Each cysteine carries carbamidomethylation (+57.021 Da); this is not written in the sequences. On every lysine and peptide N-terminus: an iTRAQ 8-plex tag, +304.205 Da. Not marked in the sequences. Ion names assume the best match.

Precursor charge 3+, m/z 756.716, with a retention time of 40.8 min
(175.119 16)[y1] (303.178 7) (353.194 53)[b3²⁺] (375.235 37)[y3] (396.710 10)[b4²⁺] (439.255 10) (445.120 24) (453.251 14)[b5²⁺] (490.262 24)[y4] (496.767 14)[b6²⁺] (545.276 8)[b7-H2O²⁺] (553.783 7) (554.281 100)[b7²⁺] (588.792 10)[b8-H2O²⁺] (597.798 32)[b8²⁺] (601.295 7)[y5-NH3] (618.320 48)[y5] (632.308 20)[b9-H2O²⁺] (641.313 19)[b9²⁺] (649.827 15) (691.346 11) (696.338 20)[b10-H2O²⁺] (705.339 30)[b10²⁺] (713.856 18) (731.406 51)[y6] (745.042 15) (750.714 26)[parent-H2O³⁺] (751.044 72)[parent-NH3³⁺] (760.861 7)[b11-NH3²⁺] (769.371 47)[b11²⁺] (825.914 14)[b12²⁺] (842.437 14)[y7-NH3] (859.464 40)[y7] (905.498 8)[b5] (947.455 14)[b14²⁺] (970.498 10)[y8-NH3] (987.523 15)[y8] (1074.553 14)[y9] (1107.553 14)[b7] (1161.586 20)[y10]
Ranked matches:
1. REDSLSDSSQQLQDSLR 0.99
Matched intensity: 89% | Measured neutral mass: 2267.126 Da | Order taken from the database: R1-D3, S15-L16

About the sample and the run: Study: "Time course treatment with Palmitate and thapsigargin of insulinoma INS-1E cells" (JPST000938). Sample source (organism): Rattus rattus. Experimental condition: material: INS-1E insulinoma cells; strain: INS-1E. The digest was prepared with trypsin. These are HCD spectra acquired on LTQ Orbitrap Velos.